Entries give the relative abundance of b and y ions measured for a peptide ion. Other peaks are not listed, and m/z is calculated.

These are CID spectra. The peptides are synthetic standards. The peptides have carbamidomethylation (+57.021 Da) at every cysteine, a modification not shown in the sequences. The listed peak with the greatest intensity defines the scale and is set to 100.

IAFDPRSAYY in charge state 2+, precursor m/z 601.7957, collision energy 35
* (182.08) 7 = y(1)+
* (185.13) 15 = b(2)+
* (330.16) 1 = y(5)++
* (332.20) 7 = b(3)+
* (345.14) 16 = y(2)+
* (350.69) 1 = b(6)++
* (378.69) 3 = y(6)++
* (394.21) 1 = b(7)++
* (416.18) 1 = y(3)+
* (429.73) 2 = b(8)++
* (436.20) 1 = y(7)++
* (447.22) 40 = b(4)+
* (503.21) 1 = y(4)+
* (509.74) 78 = y(8)++
* (511.26) 29 = b(9)++
* (544.28) 1 = b(5)+
* (545.25) 7 = y(9)++
* (659.31) 2 = y(5)+
* (700.38) 3 = b(6)+
* (756.37) 100 = y(6)+
* (787.41) 1 = b(7)+
* (858.45) 21 = b(8)+
* (871.39) 30 = y(7)+
* (1018.46) 76 = y(8)+
* (1021.51) 29 = b(9)+
* (1089.50) 11 = y(9)+

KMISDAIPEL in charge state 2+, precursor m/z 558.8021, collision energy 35
* (260.14) 1 = b(2)+
* (261.14) 1 = y(2)+
* (288.15) 1 = b(5)++
* (358.20) 78 = y(3)+
* (373.23) 1 = b(3)+
* (380.21) 1 = b(7)++
* (460.26) 1 = b(4)+
* (471.28) 3 = y(4)+
* (493.25) 5 = b(9)++
* (542.32) 1 = y(5)+
* (575.29) 1 = b(5)+
* (646.32) 2 = b(6)+
* (657.35) 1 = y(6)+
* (744.38) 2 = y(7)+
* (759.41) 100 = b(7)+
* (856.46) 2 = b(8)+
* (857.46) 1 = y(8)+
* (985.50) 6 = b(9)+
* (988.50) 1 = y(9)+

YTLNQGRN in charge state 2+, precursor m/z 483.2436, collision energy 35
* (265.12) 31 = b(2)+
* (289.16) 5 = y(2)+
* (294.65) 1 = y(5)++
* (346.18) 36 = y(3)+
* (351.19) 26 = y(6)++
* (378.20) 2 = b(3)+
* (401.71) 6 = y(7)++
* (417.22) 16 = b(7)++
* (474.24) 80 = y(4)+
* (492.25) 3 = b(4)+
* (588.28) 63 = y(5)+
* (620.30) 11 = b(5)+
* (677.33) 1 = b(6)+
* (701.37) 100 = y(6)+
* (802.42) 10 = y(7)+
* (833.43) 16 = b(7)+

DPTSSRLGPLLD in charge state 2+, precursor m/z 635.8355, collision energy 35
* (213.09) 1 = b(2)+
* (247.13) 7 = y(2)+
* (314.13) 4 = b(3)+
* (360.21) 1 = y(3)+
* (379.20) 1 = b(7)++
* (392.24) 1 = y(7)++
* (401.17) 2 = b(4)+
* (407.71) 1 = b(8)++
* (435.76) 1 = y(8)++
* (456.23) 3 = b(9)++
* (457.27) 30 = y(4)+
* (479.27) 1 = y(9)++
* (488.20) 2 = b(5)+
* (512.77) 35 = b(10)++
* (514.29) 15 = y(5)+
* (529.80) 12 = y(10)++
* (569.32) 100 = b(11)++
* (578.32) 11 = y(11)++
* (627.37) 19 = y(6)+
* (644.30) 7 = b(6)+
* (757.38) 23 = b(7)+
* (783.47) 6 = y(7)+
* (814.41) 37 = b(8)+
* (870.50) 14 = y(8)+
* (911.46) 1 = b(9)+
* (957.54) 12 = y(9)+
* (1024.54) 25 = b(10)+
* (1058.58) 4 = y(10)+
* (1137.63) 1 = b(11)+
* (1155.64) 1 = y(11)+

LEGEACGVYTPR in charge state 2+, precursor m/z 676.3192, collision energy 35
* (243.13) 15 = b(2)+
* (272.17) 31 = y(2)+
* (300.16) 5 = b(3)+
* (373.22) 59 = y(3)+
* (426.71) 3 = y(7)++
* (429.20) 14 = b(4)+
* (462.22) 4 = y(8)++
* (500.24) 9 = b(5)+
* (526.75) 1 = y(9)++
* (536.28) 100 = y(4)+
* (555.26) 21 = y(10)++
* (619.78) 14 = y(11)++
* (635.35) 15 = y(5)+
* (660.27) 17 = b(6)+
* (692.37) 76 = y(6)+
* (717.29) 5 = b(7)+
* (816.36) 43 = b(8)+
* (852.40) 75 = y(7)+
* (923.44) 70 = y(8)+
* (979.42) 46 = b(9)+
* (1052.48) 9 = y(9)+
* (1080.47) 29 = b(10)+
* (1109.50) 74 = y(10)+
* (1177.52) 1 = b(11)+
* (1238.55) 1 = y(11)+

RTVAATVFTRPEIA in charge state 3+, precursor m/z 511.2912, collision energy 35
* (203.14) 4 = y(2)+
* (250.15) 1 = b(5)++
* (258.16) 1 = b(2)+
* (293.17) 1 = y(5)++
* (300.68) 4 = b(6)++
* (332.18) 1 = y(3)+
* (350.21) 32 = b(7)++
* (357.22) 1 = b(3)+
* (417.23) 43 = y(7)++
* (423.75) 26 = b(8)++
* (428.26) 6 = b(4)+
* (429.23) 39 = y(4)+
* (474.27) 27 = b(9)++
* (499.30) 53 = b(5)+
* (517.29) 1 = y(9)++
* (552.32) 100 = b(10)++
* (552.81) 100 = y(10)++
* (585.34) 18 = y(5)+
* (588.32) 2 = y(11)++
* (600.35) 19 = b(6)+
* (665.37) 60 = b(12)++
* (686.38) 37 = y(6)+
* (688.38) 4 = y(13)++
* (699.41) 34 = b(7)+
* (721.91) 79 = b(13)++
* (833.45) 51 = y(7)+
* (846.48) 2 = b(8)+
* (932.52) 2 = y(8)+
* (947.53) 1 = b(9)+

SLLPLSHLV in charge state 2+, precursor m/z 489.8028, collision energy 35
* (201.12) 30 = b(2)+
* (231.17) 2 = y(2)+
* (284.68) 1 = y(5)++
* (314.21) 41 = b(3)+
* (333.20) 14 = y(6)++
* (368.23) 1 = y(3)+
* (374.72) 2 = b(7)++
* (389.74) 30 = y(7)++
* (411.26) 1 = b(4)+
* (431.26) 6 = b(8)++
* (446.29) 2 = y(8)++
* (455.26) 3 = y(4)+
* (524.34) 2 = b(5)+
* (568.35) 1 = y(5)+
* (611.38) 1 = b(6)+
* (665.40) 100 = y(6)+
* (748.44) 2 = b(7)+
* (778.48) 26 = y(7)+
* (861.52) 3 = b(8)+
* (891.57) 1 = y(8)+

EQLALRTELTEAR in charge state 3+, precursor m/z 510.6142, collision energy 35
* (175.12) 1 = y(1)+
* (238.63) 1 = y(4)++
* (246.16) 3 = y(2)+
* (258.11) 2 = b(2)+
* (295.17) 4 = y(5)++
* (356.21) 1 = b(6)++
* (371.19) 1 = b(3)+
* (375.20) 5 = y(3)+
* (410.21) 2 = y(7)++
* (442.23) 1 = b(4)+
* (471.26) 2 = b(8)++
* (476.25) 16 = y(4)+
* (488.26) 100 = y(8)++
* (527.80) 1 = b(9)++
* (544.81) 31 = y(9)++
* (555.31) 1 = b(5)+
* (578.32) 1 = b(10)++
* (580.33) 25 = y(10)++
* (589.33) 20 = y(5)+
* (636.87) 27 = y(11)++
* (642.84) 1 = b(11)++
* (678.36) 1 = b(12)++
* (700.90) 1 = y(12)++
* (711.41) 1 = b(6)+
* (718.37) 2 = y(6)+
* (812.46) 1 = b(7)+
* (819.42) 3 = y(7)+
* (941.51) 1 = b(8)+
* (1054.59) 1 = b(9)+
* (1155.64) 1 = b(10)+

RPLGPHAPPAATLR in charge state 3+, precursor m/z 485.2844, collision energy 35
* (175.12) 1 = y(1)+
* (195.13) 1 = y(3)++
* (254.16) 1 = b(2)+
* (261.16) 1 = b(5)++
* (266.17) 1 = y(5)++
* (288.20) 1 = y(2)+
* (314.69) 7 = y(6)++
* (329.69) 23 = b(6)++
* (363.22) 100 = y(7)++
* (365.21) 36 = b(7)++
* (367.25) 1 = b(3)+
* (389.25) 1 = y(3)+
* (398.74) 2 = y(8)++
* (413.74) 7 = b(8)++
* (424.27) 1 = b(4)+
* (460.29) 1 = y(4)+
* (462.26) 1 = b(9)++
* (467.27) 2 = y(9)++
* (497.78) 1 = b(10)++
* (515.79) 1 = y(10)++
* (521.32) 1 = b(5)+
* (531.32) 2 = y(5)+
* (533.30) 1 = b(11)++
* (544.30) 1 = y(11)++
* (600.85) 1 = y(12)++
* (628.38) 14 = y(6)+
* (640.37) 1 = b(13)++
* (649.37) 2 = y(13)++
* (658.38) 6 = b(6)+
* (725.43) 26 = y(7)+
* (729.42) 39 = b(7)+
* (796.47) 3 = y(8)+
* (826.47) 1 = b(8)+
* (933.53) 1 = y(9)+
* (1087.60) 1 = y(11)+